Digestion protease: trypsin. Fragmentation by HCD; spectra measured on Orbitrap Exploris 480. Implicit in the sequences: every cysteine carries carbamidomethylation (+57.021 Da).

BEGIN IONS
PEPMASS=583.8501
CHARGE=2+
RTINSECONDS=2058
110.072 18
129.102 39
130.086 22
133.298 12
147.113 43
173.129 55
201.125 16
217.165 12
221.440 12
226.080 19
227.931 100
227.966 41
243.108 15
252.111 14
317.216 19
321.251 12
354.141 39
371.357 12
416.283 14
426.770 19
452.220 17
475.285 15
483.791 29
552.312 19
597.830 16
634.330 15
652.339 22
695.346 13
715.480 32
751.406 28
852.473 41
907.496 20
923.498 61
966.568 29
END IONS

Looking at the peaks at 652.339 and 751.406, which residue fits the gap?
Taking the difference yields 99.067, in agreement with valine (V), residue mass 99.068.

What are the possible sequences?
SINHSLVVGLK - very strong, 99%

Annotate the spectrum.
H immonium (110.072), y1-H2O (129.102), y1-NH3 (130.086), y1 (147.113), a2 (173.129), b2 (201.125), y3 (317.216), y4 (416.283), y8++ (426.770), b4 (452.220), y9-NH3++ (475.285), y9++ (483.791), b6-H2O (634.330), b6 (652.339), y7 (715.480), b7 (751.406), b9 (907.496), y9 (966.568)

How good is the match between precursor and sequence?
m/z calculated: 583.8482. Resulting error: +3.2 ppm.

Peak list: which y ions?
y1, y3, y4, y7, y8 and y9.

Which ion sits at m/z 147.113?
At m/z 147.113: y1, corresponding to the last residue (K), charge 1+.